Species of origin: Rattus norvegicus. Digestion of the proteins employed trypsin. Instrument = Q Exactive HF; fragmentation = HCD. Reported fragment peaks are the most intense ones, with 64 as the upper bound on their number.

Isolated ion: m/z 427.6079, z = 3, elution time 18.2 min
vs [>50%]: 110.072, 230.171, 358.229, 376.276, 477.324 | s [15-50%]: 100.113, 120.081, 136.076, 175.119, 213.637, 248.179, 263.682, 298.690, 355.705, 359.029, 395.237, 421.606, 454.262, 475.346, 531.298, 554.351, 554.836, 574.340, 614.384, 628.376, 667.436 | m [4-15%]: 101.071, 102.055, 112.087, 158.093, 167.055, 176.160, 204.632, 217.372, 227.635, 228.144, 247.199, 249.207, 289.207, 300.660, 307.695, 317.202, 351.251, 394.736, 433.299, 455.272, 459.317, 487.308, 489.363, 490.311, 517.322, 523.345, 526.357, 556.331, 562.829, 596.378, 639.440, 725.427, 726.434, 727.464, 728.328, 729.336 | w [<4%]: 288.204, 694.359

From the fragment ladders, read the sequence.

Given a precursor m/z of 427.6079 and a charge of 3+, the neutral mass equals 1279.802 Da.

y-ion ladder, read starting at the C-terminus, from H2O plus a proton (19.018):
y1 376.276: +357.258 = K(+229.16)
y2 477.324: +101.048 = T
y3 614.384: +137.060 = H
y4 727.464: +113.080 = L/I
Final y -> MH+: 553.35 = an open gap

b series, reading in from the N-terminus, initial value a proton (1.007):
b1 358.229: +357.222 = Q with the terminal +229.16
b3 554.351: +196.122 = a gap consistent with P + V
b4 667.436: +113.085 = L/I
From the last b ion to the whole peptide (MH+ - H2O): 595.36 = an open gap

Together the steps give (+229.16)-Q[196.122 Da]LHTK(+229.16), with each open stretch written as its mass. Read L as L or I.

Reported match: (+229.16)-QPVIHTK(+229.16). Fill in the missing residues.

196.122 = PV (calculated 196.121)
Peptide mass: 1279.802 Da (calculated).

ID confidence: 99%
Assignments:
Imm-Q: 101.071
Imm-H: 110.072
tag ion: 230.171
y_3-H2O^2+: 298.690
y_3^2+: 307.695
b_1: 358.229
y_1: 376.276
p-H2O^3+: 421.606
y_2-H2O: 459.317
y_2: 477.324
a_3: 526.357
b_3: 554.351
y_3-H2O: 596.378
y_3: 614.384
a_4: 639.440
b_4: 667.436
y_4: 727.464